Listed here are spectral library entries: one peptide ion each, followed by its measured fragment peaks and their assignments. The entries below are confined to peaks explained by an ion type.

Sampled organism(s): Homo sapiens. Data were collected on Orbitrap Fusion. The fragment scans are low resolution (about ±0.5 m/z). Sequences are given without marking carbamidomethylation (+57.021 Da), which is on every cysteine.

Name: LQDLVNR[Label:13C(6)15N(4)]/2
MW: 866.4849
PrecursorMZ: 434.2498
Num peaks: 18
185.11 42 y1
225.09 33 b2-NH3
242.16 14 b2
281.19 23 y2-H2O
299.18 20 y2
357.17 12 b3
381.19 8 y3-NH3
398.27 29 y3
511.34 60 y4
512.31 13 y4 isotope
609.32 9 y5-NH3
626.37 100 y5
627.32 27 y5 isotope
736.41 12 y6-H2O
737.39 35 y6-NH3
738.42 10 y6-NH3 isotope
754.40 43 y6
755.38 19 y6 isotope
Conf.: very strong, 99%

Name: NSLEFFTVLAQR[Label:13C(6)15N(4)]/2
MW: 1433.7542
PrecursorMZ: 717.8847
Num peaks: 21
174.05 22 a2
185.08 46 y1
202.07 46 b2
287.12 13 a3
295.09 24 y2-H2O
297.09 37 b3-H2O
313.13 14 y2
315.12 42 b3
384.28 29 y3
444.16 20 b4
497.24 34 y4
596.33 23 y5
697.37 60 y6
698.36 20 y6 isotope
844.42 79 y7
845.45 35 y7 isotope
991.45 100 y8
992.48 55 y8 isotope
1120.51 77 y9
1121.52 48 y9 isotope
1233.56 19 y10 or b11-NH3
Conf.: very strong, 99%

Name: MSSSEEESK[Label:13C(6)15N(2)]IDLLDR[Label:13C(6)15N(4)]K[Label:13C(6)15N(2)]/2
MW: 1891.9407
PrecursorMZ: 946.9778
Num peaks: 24
288.14 31 b3-H2O
321.18 69 y2
549.29 37 y4
622.27 22 y10++
662.42 84 y5
760.39 22 y6-NH3
777.37 67 y6
778.56 33 y6 isotope
794.60 43 y13++
838.19 73 y14++
869.92 36 b15++
881.26 53 y15++
890.46 75 y7
891.52 33 y7 isotope
937.77 100 precursor-H2O++
1026.58 34 y8
1113.65 90 y9
1114.59 22 y9 isotope
1116.37 34 b10
1231.33 36 b11
1242.67 65 y10
1371.70 38 y11
1372.75 32 y11 isotope
1572.60 21 b14
Conf.: very strong, 99%

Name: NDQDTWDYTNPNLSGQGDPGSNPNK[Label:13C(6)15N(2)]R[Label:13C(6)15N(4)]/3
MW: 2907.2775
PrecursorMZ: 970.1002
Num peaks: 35
159.10 6 imm W
185.15 11 y1
202.11 4 a2
212.11 12 b2-H2O
230.14 9 b2
341.16 4 b3-NH3
358.09 9 b3
444.36 25 y8++
456.13 4 b4-NH3
473.19 5 b4
532.38 15 y4
574.27 6 b5
646.34 6 y5
666.41 5 y13++
733.39 4 y6
790.45 5 y7
828.55 30 y16++
869.42 5 y8-H2O
885.62 9 y17++
887.44 100 y8
888.38 34 y8 isotope
1017.63 10 y19++
1059.49 11 y10
1060.52 5 y10 isotope
1075.14 13 y20++
1168.18 9 y21++
1218.68 6 y22++
1244.53 11 y12
1245.53 7 y12 isotope
1276.30 4 y23++
1331.55 18 y13
1332.55 10 y13 isotope
1444.56 4 y14
1655.72 8 y16
1656.65 7 y16 isotope
Conf.: very strong, 99%

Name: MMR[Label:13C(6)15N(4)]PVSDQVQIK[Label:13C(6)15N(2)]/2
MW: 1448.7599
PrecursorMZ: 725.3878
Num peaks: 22
137.15 84 y1-H2O
155.10 61 y1
235.15 16 a2
250.12 14 y2-H2O
268.20 50 y2
378.22 21 y3-H2O
379.25 33 y3-NH3
396.31 15 y3
429.18 25 b3
478.34 47 b8++ or y4-NH3
526.34 15 b4
625.36 17 b5
827.43 78 b7
828.34 26 b7 isotope
955.45 100 b8
956.45 43 b8 isotope
1021.51 17 y9
1054.51 72 b9
1055.46 41 b9 isotope
1182.53 83 b10
1183.51 51 b10 isotope
1295.61 17 b11
Conf.: very strong, 99%

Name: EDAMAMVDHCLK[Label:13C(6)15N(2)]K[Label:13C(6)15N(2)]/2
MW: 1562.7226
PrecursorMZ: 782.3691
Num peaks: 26
137.11 84 y1-H2O
155.08 53 y1
227.09 27 b2-H2O
245.05 47 b2
298.06 36 b3-H2O
316.07 88 b3
429.10 18 b4-H2O
447.11 21 b4
500.09 20 b5-H2O
518.16 19 b5
559.41 28 y9++
564.29 32 y4
625.05 21 y10++
660.39 18 y11++
701.37 40 y5
773.53 36 precursor-H2O++
816.42 37 y6
915.47 39 y7
916.36 17 y7 isotope
1000.46 20 b9
1046.49 66 y8
1047.48 38 y8 isotope
1117.53 100 y9
1118.48 31 y9 isotope
1248.58 22 y10
1249.50 20 y10 isotope
Conf.: very strong, 99%